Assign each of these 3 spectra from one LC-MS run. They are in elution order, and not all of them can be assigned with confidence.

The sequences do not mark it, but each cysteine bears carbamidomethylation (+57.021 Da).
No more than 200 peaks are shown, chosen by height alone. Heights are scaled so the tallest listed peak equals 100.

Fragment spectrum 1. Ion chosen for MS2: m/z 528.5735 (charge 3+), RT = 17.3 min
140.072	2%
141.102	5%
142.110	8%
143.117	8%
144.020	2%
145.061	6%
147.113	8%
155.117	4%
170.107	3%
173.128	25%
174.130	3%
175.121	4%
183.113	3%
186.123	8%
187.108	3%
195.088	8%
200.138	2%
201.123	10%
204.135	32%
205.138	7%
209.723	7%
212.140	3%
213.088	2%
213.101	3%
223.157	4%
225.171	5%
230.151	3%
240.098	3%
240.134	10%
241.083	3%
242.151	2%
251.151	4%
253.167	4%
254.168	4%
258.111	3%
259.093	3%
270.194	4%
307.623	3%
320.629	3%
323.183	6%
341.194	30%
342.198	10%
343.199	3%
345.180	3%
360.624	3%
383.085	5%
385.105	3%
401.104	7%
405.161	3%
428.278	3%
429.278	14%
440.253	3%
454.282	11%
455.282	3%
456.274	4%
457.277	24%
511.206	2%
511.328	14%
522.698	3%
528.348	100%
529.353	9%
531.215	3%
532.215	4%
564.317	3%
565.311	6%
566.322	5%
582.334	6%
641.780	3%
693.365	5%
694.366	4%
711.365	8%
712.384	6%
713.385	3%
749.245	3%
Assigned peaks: no assignments
Proposed sequence: none found

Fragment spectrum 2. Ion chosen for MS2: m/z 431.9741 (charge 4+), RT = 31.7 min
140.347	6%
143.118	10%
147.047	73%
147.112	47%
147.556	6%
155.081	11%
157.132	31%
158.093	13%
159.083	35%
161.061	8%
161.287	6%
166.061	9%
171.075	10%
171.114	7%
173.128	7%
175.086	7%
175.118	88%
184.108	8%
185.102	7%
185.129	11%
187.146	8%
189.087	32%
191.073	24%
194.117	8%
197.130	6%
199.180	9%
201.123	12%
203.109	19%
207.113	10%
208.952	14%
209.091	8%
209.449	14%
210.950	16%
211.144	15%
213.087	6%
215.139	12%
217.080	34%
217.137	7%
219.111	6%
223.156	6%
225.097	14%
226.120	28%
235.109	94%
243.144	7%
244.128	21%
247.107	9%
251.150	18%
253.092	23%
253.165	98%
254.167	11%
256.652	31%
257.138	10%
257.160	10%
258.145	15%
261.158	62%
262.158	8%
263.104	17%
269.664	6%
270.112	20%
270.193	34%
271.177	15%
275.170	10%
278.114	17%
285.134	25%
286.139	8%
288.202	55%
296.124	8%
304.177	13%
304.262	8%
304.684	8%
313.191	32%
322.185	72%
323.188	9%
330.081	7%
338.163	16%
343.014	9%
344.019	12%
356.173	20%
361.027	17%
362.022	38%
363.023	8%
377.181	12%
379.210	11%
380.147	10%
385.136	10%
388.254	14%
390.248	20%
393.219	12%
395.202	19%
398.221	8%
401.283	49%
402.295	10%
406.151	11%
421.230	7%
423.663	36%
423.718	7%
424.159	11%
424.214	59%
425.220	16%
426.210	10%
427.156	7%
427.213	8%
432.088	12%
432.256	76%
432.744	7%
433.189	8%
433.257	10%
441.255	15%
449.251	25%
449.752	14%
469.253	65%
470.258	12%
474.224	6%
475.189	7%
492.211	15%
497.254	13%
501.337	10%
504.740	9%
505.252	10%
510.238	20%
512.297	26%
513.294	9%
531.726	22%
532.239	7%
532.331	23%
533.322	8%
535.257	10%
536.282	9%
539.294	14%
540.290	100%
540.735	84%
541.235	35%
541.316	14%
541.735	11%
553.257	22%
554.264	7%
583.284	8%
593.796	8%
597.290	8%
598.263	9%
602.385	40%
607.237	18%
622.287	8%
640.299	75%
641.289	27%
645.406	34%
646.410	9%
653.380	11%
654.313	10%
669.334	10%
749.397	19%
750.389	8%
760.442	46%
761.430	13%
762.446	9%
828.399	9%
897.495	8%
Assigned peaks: no assignments
Proposed sequence: no reliable match

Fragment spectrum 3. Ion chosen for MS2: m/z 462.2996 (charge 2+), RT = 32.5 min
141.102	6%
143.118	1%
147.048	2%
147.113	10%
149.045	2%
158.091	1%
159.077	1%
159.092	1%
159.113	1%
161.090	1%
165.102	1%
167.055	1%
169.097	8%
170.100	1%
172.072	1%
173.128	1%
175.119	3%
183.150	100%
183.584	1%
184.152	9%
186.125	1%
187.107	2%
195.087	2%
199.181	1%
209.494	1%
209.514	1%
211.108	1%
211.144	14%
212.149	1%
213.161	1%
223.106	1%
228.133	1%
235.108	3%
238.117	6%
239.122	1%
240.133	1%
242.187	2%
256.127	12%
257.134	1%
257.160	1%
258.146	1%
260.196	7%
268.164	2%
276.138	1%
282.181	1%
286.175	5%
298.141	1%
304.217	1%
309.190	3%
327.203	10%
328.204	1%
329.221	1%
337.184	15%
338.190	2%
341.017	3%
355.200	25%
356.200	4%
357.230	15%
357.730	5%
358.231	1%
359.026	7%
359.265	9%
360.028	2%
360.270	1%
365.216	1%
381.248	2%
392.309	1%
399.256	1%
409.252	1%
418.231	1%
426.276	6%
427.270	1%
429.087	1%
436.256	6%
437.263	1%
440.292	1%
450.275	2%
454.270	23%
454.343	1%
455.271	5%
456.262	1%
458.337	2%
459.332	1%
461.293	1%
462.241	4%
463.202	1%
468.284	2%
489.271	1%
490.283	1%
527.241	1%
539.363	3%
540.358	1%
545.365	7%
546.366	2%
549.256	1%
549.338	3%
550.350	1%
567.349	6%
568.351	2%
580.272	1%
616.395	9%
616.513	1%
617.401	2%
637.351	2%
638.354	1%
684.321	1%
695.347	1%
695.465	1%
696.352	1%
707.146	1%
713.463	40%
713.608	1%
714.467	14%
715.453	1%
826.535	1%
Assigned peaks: no assignments
Proposed sequence: no confident match

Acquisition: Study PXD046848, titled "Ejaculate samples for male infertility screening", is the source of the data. Derived from Homo sapiens. Experimental condition: material: whole ejaculate; clinical group: healthy normozoospermic fertile. Digest: trypsin. MS/MS acquired on Q Exactive HF.